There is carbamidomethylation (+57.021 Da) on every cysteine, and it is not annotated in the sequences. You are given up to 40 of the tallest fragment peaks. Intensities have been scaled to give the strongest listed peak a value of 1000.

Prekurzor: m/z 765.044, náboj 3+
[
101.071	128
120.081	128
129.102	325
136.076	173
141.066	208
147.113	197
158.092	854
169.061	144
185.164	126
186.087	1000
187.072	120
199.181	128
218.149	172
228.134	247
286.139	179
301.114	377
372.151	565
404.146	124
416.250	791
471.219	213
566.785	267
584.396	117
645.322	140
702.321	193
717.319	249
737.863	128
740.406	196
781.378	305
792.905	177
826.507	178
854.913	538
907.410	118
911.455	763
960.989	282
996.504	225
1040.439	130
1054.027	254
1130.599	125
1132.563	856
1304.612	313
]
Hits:
#1 NADAVLFSAVGDPKFDNDPTAK with an M+1 precursor 90%
PTMs: none
Formula: C101H154N26O35
Explained intensity: 83%
Neutral mass: 2292.110 Da (M+1 peak)
Matched peaks: 147.113: y1, 218.149: y2, 416.250: y4, 645.322: y6, 907.410: y8, 1132.563: y10, 566.785: y10++, 1304.612: y12, 737.863: y14++, 781.378: y15++, 854.913: y16++, 911.455: y17++, 960.989: y18++, 996.504: y19++, 1054.027: y20++, 186.087: b2, 301.114: b3, 372.151: b4, 471.219: b5, 129.102: y1-H2O, 169.061: b2-NH3, 158.092: a2, 187.072: int(AD), 228.134: int(AVG), 286.139: int(DAV), 717.319: int(PKFDND), 120.081: immonium F

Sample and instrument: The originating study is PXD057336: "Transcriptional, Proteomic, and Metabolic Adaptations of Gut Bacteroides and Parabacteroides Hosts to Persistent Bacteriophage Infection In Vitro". The protease used was trypsin. The fragmentation method was HCD, and the measurements were made on Orbitrap Exploris 480.